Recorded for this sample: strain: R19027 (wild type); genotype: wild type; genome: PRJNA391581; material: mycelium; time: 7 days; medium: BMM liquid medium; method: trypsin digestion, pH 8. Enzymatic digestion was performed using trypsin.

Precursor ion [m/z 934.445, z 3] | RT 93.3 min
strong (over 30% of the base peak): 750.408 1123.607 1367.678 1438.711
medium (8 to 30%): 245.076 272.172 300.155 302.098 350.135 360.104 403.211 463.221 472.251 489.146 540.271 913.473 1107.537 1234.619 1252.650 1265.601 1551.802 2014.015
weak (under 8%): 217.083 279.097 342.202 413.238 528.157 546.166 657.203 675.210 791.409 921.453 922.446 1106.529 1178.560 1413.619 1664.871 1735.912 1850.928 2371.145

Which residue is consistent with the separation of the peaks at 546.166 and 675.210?
With a residue mass of 129.043, glutamate (E) matches the gap of 129.044.

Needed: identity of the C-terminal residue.
Residue: arginine (R).

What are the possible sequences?
GEDEDEIYDAILADEPLYPIHMPR
Reliability: 90%

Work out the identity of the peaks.
mz,ion
1123.607,y9
750.408,y6
1438.711,y12
1367.678,y11
2014.015,y17
1252.650,y10
1551.802,y13
245.076,int ED
913.473,y7
302.098,b3
350.135,int YDA
272.172,y2
540.271,y4
463.221,int IYDA
300.155,int DAI
360.104,int DED
403.211,y3
489.146,int EDED
1850.928,y16
2371.145,y20
528.157,b5-H2O
675.210,b6
546.166,b5
1735.912,y15
217.083,int ED-CO
279.097,int YD
657.203,b6-H2O
413.238,int DAIL
1664.871,y14

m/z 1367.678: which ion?
m/z 1367.678 is labelled y11, which refers to the last 11 residues (DEPLYPIHMPR), charge 1+.